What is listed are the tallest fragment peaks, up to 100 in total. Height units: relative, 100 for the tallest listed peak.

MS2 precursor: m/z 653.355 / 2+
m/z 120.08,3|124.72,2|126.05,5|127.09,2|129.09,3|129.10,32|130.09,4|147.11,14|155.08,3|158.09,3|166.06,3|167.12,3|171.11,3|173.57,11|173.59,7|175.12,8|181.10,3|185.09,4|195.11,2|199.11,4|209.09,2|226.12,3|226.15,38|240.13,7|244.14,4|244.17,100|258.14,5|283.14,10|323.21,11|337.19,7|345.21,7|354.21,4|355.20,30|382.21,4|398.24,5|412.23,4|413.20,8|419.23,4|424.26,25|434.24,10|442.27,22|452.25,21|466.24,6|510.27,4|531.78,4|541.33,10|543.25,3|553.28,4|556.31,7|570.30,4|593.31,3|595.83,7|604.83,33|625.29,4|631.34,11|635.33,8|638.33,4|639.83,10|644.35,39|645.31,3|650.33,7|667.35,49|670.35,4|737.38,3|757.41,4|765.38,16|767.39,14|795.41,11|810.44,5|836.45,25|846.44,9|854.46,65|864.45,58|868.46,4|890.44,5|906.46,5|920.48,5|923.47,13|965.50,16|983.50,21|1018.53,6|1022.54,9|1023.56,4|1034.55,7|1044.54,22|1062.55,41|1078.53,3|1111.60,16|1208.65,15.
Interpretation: PPKEPSEVPTPK
Certainty: high
Other possibilities: -
Modified residues: none
Theoretical neutral mass: 1304.6976 Da
Observed mass: 1304.695 Da
Order not shown by the fragments: S6-E7
Labelled peaks: 129.10 -> y1-H2O, 130.09 -> y1-NH3, 147.11 -> y1, 167.12 -> a2, 171.11 -> internal PT-CO, 181.10 -> internal PT-H2O, 185.09 -> internal PS, 195.11 -> b2, 199.11 -> internal PT, 226.15 -> y2-H2O, 240.13 -> internal KE-H2O, 244.17 -> y2, 258.14 -> internal KE, 323.21 -> b3, 337.19 -> internal PKE-H2O, 345.21 -> y3, 355.20 -> internal PKE, 413.20 -> internal PSEV, 424.26 -> y4-H2O, 434.24 -> b4-H2O, 442.27 -> y4, 452.25 -> b4, 531.78 -> b10++, 541.33 -> y5, 556.31 -> y10++, 595.83 -> y11-H2O++, 604.83 -> y11++, 644.35 -> parent-H2O++, 737.38 -> a7, 757.41 -> y7, 765.38 -> b7, 836.45 -> y8-H2O, 846.44 -> b8-H2O, 854.46 -> y8, 864.45 -> b8, 965.50 -> y9-H2O, 983.50 -> y9, 1034.55 -> a10, 1044.54 -> b10-H2O, 1062.55 -> b10, 1111.60 -> y10, 1208.65 -> y11

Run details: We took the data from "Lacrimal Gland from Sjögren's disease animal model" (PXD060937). The sample was prepared from Mus musculus. The study compares the lacrimal gland proteome of a mouse model of Sjögren's disease and aqueous-deficient dry eye with wild-type control mice. Lacrimal glands from 38-week-old male NOD-derived NOR/LtJ mice and age- and sex-matched BALB/c controls were analysed by label-free quantitative proteomics. The sample: material: lacrimal gland; strain: NOR/LtJ (NOD-derived); health: Sjögren's disease model (dry eye); time: 38 weeks of age; extract: urea lysate, S-Trap tryptic digest. The proteins had been digested by trypsin. The peptide ions were fragmented by HCD; the mass spectrometer was Orbitrap Fusion ETD.